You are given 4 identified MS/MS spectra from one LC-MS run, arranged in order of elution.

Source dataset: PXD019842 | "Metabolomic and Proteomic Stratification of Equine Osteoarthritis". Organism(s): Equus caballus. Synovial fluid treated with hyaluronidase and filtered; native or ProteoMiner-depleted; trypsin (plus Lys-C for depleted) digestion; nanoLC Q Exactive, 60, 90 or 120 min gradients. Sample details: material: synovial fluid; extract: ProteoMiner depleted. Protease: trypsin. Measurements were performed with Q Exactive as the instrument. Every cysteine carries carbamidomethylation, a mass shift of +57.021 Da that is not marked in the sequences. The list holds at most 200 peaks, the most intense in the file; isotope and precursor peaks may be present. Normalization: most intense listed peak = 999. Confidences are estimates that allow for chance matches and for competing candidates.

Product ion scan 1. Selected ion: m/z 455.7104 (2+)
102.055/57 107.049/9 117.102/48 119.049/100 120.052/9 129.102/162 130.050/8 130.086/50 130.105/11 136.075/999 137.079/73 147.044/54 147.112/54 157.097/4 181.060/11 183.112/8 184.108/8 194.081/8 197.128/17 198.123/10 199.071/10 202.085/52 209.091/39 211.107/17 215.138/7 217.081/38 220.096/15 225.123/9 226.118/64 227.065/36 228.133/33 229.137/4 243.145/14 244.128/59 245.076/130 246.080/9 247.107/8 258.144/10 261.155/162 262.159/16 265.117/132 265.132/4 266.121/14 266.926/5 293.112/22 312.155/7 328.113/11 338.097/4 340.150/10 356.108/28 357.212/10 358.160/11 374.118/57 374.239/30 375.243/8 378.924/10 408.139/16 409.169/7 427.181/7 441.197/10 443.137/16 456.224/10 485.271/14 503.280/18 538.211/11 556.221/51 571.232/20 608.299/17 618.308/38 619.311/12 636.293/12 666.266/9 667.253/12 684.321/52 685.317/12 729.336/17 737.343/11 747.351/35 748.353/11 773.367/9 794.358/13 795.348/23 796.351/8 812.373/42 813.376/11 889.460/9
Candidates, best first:
- YEDEINK | high
Stretches of unproven order: none
Peak assignments: 136.075 is immonium Y, 129.102 is y1-H2O, 261.155 is y2, 265.117 is a2, 245.076 is ED internal, 137.079 is immonium Y iso1, 244.128 is y2-NH3, 102.055 is immonium E, 374.118 is EDE internal, 147.112 is y1, 130.086 is y1-NH3, 217.081 is ED-CO internal, 618.308 is y5, 227.065 is ED-H2O internal, 747.351 is y6, 228.133 is IN internal, 374.239 is y3, 356.108 is EDE-H2O internal, 293.112 is b2, 503.280 is y4, 729.336 is y6-H2O, 262.159 is y2 iso1, 408.139 is b3, 485.271 is y4-H2O, 243.145 is y2-H2O, 266.121 is a2 iso1, 619.311 is y5 iso1, 358.160 is DEI internal, 748.353 is y6 iso1, 130.105 is y1-H2O iso1, 357.212 is y3-NH3, 340.150 is DEI-H2O internal, 246.080 is ED internal iso1, 375.243 is y3 iso1, 229.137 is IN internal iso1

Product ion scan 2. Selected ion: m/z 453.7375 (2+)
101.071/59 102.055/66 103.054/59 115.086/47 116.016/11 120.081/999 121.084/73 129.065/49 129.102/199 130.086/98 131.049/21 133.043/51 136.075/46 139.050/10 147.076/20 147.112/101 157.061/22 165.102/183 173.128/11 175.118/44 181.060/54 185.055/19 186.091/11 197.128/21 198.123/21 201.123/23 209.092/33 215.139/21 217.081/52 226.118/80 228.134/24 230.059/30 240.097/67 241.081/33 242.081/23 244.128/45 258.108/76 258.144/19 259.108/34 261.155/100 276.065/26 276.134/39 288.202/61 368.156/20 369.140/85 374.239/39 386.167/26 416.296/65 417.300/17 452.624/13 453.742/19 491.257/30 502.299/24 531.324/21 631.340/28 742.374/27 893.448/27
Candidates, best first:
- FQEQINK | high
Stretches of unproven order: F1-Q2
Peak assignments: 120.081 is immonium F, 129.102 is y1-H2O, 147.112 is y1, 261.155 is y2, 130.086 is y1-NH3, 258.108 is QE internal, 121.084 is immonium F iso1, 240.097 is QE-H2O internal, 102.055 is immonium E, 101.071 is immonium Q, 244.128 is y2-NH3, 276.134 is b2, 374.239 is y3, 631.340 is y5, 742.374 is y6-NH3, 386.167 is QEQ internal, 228.134 is IN internal, 502.299 is y4, 368.156 is QEQ-H2O internal

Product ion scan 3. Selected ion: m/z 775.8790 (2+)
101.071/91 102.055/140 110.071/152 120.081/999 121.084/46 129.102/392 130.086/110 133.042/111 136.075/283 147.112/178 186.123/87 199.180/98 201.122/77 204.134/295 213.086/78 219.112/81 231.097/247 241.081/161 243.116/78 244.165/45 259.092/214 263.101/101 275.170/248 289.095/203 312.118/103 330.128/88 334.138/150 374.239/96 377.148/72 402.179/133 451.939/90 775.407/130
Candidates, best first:
- EEAFDAICQLVAGK | fairly high
From protein: Tubulin polymerization-promoting protein family member 3 (TPPP3, A0A9L0T629) | Residues: 147-160 | Stretches of unproven order: F4-L10
Peak assignments: 120.081 is immonium F, 129.102 is y1-H2O, 204.134 is y2, 275.170 is y3, 231.097 is a2, 259.092 is b2, 289.095 is CQ internal, 147.112 is y1, 241.081 is b2-H2O, 334.138 is AFD internal, 102.055 is a1, 402.179 is ICQ internal, 133.042 is immonium C(cam), 130.086 is y1-NH3, 312.118 is b3-H2O, 263.101 is FD internal, 374.239 is y4, 101.071 is immonium Q, 330.128 is b3, 186.123 is y2-H2O, 219.112 is AF internal, 121.084 is immonium F iso1

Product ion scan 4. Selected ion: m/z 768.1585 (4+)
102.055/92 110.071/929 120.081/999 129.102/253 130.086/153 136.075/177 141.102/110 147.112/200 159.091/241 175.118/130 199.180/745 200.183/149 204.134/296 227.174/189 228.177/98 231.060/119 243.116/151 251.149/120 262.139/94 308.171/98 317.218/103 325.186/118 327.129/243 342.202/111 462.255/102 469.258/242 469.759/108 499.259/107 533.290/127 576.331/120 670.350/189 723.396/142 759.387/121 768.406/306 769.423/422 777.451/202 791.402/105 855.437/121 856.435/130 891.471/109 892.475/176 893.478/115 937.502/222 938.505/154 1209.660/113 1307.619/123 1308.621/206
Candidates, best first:
- LLSHCLLSTLAVHLPNDFTPAVHASLDK | fairly high
Stretches of unproven order: S3-A11, V12-H13, L14-T19, P20-V22, S25-L26
Peak assignments: 120.081 is immonium F, 110.071 is immonium H, 199.180 is a2, 129.102 is y1-H2O, 327.129 is PND internal, 469.258 is y9²⁺, 937.502 is y9, 147.112 is y1, 227.174 is b2, 670.350 is y6, 938.505 is y9 iso1, 130.086 is y1-NH3, 200.183 is a2 iso1, 723.396 is b13²⁺, 533.290 is y5, 251.149 is HL internal, 325.186 is LPN internal, 1209.660 is b11, 469.759 is y9²⁺ iso1, 462.255 is y4, 308.171 is AVH internal, 262.139 is y2